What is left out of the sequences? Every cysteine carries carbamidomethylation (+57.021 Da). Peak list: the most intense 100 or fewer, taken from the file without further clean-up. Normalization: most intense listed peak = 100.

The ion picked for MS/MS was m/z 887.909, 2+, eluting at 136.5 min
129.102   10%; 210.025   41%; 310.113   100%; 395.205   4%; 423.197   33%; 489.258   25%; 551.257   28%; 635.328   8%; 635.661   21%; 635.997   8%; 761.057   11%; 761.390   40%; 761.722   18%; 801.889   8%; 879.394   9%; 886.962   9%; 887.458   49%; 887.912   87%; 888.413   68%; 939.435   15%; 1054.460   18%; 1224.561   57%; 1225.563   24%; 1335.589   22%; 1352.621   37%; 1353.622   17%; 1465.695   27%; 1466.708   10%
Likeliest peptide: DGHLQGLDATYDWQR
Match confidence: 0.99
Other candidates: none found
Mods: none; Chemical formula: C77H111N23O26; Bond coverage: 7 of 14; Protein match: Glycosyl transferase, group 2 family protein (PP_1793, Q88LY3); Protein positions: 679-693; Protein's organism: Pseudomonas putida; Stretches of unproven order: D1-G2, G6-L7, A9-D12, W13-R15
Explained peaks: 489.258: y3; 939.435: y7; 1054.460: y8; 1224.561: y10; 1352.621: y11; 1465.695: y12; 801.889: y13(2+); 310.113: b3; 423.197: b4; 551.257: b5; 1335.589: y11-17; 395.205: a4; 879.394: precursor-17(2+); 887.912: precursor(2+); 888.413: precursor(2+) isotope; 1225.563: y10 isotope; 1353.622: y11 isotope; 1466.708: y12 isotope

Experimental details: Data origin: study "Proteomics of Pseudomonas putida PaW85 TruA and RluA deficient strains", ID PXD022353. Source species: Pseudomonas putida KT2440. Sample details: strain: PaW85 (KT2440 isogenic); material: whole cells; genotype: rluA deletion; medium: M9 glucose + casamino acids; time: mid-log phase. The peptides come from proteins digested with trypsin. Tandem mass spectra were obtained on LTQ Orbitrap XL.